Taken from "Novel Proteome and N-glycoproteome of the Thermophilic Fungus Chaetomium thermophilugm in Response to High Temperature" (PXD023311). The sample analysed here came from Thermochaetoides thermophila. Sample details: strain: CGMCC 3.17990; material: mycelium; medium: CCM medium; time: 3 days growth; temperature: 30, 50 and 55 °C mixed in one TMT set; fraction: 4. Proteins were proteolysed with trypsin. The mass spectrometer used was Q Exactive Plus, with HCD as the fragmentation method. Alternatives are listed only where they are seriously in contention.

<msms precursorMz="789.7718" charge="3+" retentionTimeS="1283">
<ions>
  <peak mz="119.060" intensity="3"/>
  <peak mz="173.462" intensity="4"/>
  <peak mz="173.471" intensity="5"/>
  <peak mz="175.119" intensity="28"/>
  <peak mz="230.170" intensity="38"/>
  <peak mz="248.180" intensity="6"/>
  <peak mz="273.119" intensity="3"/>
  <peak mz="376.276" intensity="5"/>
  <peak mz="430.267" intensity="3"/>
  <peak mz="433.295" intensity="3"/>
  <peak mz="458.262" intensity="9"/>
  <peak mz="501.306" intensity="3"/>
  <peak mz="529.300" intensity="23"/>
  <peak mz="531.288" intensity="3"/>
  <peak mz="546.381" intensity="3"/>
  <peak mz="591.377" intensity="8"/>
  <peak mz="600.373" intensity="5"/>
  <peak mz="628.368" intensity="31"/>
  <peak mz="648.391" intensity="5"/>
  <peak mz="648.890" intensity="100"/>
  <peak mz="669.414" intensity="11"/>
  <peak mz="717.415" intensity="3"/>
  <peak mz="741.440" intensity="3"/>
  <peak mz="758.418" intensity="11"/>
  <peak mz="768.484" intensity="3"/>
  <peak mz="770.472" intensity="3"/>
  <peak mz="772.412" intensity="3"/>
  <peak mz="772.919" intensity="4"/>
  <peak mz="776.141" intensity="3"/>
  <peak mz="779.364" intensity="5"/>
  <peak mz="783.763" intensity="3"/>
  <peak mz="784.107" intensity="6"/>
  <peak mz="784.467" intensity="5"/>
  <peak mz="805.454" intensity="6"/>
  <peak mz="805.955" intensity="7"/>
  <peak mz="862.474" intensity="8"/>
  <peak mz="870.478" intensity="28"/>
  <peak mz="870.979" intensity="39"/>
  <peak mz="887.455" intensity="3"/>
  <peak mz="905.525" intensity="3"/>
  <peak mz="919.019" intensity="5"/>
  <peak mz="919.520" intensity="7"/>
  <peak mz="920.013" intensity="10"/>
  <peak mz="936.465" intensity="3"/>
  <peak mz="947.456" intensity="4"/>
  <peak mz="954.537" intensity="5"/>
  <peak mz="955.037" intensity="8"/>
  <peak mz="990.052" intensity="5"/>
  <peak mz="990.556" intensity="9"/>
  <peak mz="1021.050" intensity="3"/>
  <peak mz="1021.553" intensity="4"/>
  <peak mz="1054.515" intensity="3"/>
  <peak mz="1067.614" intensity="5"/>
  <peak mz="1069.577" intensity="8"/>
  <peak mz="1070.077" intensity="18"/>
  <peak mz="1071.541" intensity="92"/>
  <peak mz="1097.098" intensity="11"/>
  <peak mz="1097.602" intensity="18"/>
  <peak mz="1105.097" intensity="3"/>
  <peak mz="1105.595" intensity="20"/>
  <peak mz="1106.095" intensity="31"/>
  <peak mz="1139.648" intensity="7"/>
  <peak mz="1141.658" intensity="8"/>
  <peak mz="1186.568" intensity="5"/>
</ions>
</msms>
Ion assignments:
y1 +R: 175.119
y5: 531.288
y8 +GGL: 758.418
y9 +E: 887.455
y11 +PS: 1071.541
y12 +D: 1186.568
y13 2+ +K(+229.16): 772.412
y15 2+ +PV: 870.478
y16 2+ +V: 920.013
y18 2+ +MA: 1021.050
b2 +(+229.16)-PM: 458.262
b3 +A: 529.300
b4 +V: 628.368
b7 2+ +PVK(+229.16): 591.377
b8 2+ +D: 648.890
b11 2+ +PSE: 805.454
b13 2+ +GG: 862.474
b14 2+ +L: 919.019
b15 2+ +A: 954.537
b16 2+ +A: 990.052
b18 2+ +VD: 1097.098
y2-NH3: 273.119
y11-NH3: 1054.515
a2: 430.267
a3: 501.306
a4: 600.373
internal PVK(+229.16)D: 669.414
whole tag: 230.170
y13 2+ M+1: 772.919
b11 2+ M+1: 805.955
y15 2+ M+1: 870.979
b14 2+ M+1: 919.520
b15 2+ M+1: 955.037
b16 2+ M+1: 990.556
y18 2+ M+1: 1021.553
b18 2+ M+1: 1097.602
Proposed sequence: (+229.16)-PMAVPVK(+229.16)DPSEGGLAAVDR (99%)
Modifications: a TMT 6/10/11-plex tag on the N-terminus and a TMT 6/10/11-plex tag on K7 | Share of listed intensity explained: 76% | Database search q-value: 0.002 | Source protein: Tubulin alpha chain (CTHT_0073290, G0SHT4) | Position in protein: 361-379 | Precursor neutral mass: 2366.294 Da | Residues whose order the peaks leave open: P5-V6, P9-S10, V17-D18